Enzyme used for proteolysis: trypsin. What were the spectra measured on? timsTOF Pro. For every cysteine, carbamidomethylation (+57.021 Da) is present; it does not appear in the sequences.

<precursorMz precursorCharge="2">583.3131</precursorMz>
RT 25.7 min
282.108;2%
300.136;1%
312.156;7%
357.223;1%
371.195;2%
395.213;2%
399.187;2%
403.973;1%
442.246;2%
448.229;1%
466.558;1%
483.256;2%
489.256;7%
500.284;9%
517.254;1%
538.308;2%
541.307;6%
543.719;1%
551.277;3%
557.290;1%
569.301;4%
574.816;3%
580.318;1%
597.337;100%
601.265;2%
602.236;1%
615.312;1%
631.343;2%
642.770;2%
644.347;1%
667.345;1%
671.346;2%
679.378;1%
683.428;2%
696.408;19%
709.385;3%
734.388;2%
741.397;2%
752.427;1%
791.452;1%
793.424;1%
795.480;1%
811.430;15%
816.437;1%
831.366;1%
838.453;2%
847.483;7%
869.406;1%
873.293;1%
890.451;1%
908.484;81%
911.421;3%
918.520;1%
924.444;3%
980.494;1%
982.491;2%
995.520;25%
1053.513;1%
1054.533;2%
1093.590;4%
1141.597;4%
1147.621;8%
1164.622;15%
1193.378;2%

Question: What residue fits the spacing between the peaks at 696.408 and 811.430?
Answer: A difference of 115.022 is observed; it matches aspartate (D), residue mass 115.027.

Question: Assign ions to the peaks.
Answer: 500.284 -> y4; 597.337 -> y5 +P; 696.408 -> y6 +V; 811.430 -> y7 +D; 908.484 -> y8 +P; 995.520 -> y9 +S; 569.301 -> b6; 483.256 -> y4-NH3; 580.318 -> y5-NH3; 679.378 -> y6-NH3; 793.424 -> y7-H2O; 489.256 -> y9-H2O++; 551.277 -> b6-H2O; 312.156 -> internal PDV; 399.187 -> internal SPDV

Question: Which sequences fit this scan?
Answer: GLSPDVPPLDR - secure

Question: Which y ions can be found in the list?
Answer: y4, y5, y6, y7, y8 and y9.

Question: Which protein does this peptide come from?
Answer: Translation elongation factor aEF-2 (L914_06126, W2JA82), residues 843 to 853; it is shared, with other genes numbering 2.